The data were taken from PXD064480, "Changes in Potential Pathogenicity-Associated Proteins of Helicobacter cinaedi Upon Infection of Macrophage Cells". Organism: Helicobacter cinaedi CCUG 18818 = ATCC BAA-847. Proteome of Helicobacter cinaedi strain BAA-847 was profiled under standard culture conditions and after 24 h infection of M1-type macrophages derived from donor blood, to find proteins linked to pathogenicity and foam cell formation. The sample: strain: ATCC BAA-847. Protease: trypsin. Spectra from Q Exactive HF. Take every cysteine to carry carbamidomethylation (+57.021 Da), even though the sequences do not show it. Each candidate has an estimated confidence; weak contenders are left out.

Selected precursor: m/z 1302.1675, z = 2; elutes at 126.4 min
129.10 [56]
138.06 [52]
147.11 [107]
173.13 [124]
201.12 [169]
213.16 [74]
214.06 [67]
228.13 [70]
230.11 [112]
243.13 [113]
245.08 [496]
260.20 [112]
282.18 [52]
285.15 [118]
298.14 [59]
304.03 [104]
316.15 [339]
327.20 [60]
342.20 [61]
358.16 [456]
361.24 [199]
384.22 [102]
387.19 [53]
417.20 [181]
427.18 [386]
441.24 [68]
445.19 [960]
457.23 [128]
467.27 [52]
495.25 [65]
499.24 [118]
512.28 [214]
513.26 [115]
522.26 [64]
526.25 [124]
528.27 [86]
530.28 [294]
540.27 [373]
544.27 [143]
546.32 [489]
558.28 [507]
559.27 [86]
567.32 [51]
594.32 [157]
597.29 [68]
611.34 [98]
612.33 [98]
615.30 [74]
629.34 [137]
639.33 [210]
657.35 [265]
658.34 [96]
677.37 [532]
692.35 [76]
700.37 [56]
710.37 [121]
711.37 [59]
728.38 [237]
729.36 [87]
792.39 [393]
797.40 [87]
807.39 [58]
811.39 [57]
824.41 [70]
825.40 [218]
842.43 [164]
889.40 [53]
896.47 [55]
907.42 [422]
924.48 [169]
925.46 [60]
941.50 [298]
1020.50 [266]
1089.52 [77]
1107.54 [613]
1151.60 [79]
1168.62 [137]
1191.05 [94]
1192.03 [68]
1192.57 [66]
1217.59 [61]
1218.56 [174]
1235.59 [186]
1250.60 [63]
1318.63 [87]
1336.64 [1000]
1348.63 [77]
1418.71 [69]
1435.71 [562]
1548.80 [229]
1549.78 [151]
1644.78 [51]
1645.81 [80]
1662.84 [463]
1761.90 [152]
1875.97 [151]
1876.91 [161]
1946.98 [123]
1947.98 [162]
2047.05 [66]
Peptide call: SLDEIVANVNLVTQSIDDMGQTIK (secure, 99%)
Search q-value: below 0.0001
Protein match: Methyl-accepting chemotaxis protein signaling domain protein (HCBAA847_1831, A0AAI8MP18)
Protein positions: 414-437
Precursor neutral mass: 2602.320 Da
Ion assignments: 1336.64: y12; 445.19: b4; 1107.54: y10; 1435.71: y13; 677.37: y6; 558.28: b5; 245.08: internal DE; 546.32: y5; 1662.84: y15; 358.16: internal LDE; 907.42: y8; 792.39: y7; 427.18: b4-H2O; 540.27: b5-H2O; 316.15: b3; 941.50: b9; 530.28: a5; 1020.50: y9; 657.35: b6; 728.38: b7; 1548.80: y14; 825.40: b8-NH3; 639.33: b6-H2O; 361.24: y3; 1235.59: y11; 417.20: a4; 1218.56: y11-NH3; 201.12: b2; 924.48: b9-NH3; 842.43: b8; 1947.98: y18 isotope; 1761.90: y16; 1168.62: b11; 457.23: internal DEIV; 173.13: a2; 1946.98: y18; 710.37: b7-H2O; 285.15: internal VAN; 243.13: internal EI; 260.20: y2; 230.11: internal TQ; 147.11: y1; 384.22: internal VANV; 1318.63: y12-H2O; 1645.81: y15-NH3; 1151.60: b11-NH3; 1089.52: y10-H2O; 213.16: internal IV; 228.13: internal NL; 824.41: b8-H2O; 441.24: internal NVNL; 342.20: internal EIV; 1217.59: y11-H2O; 327.20: internal VNL; 298.14: b3-H2O; 129.10: y1-H2O; 889.40: y8-H2O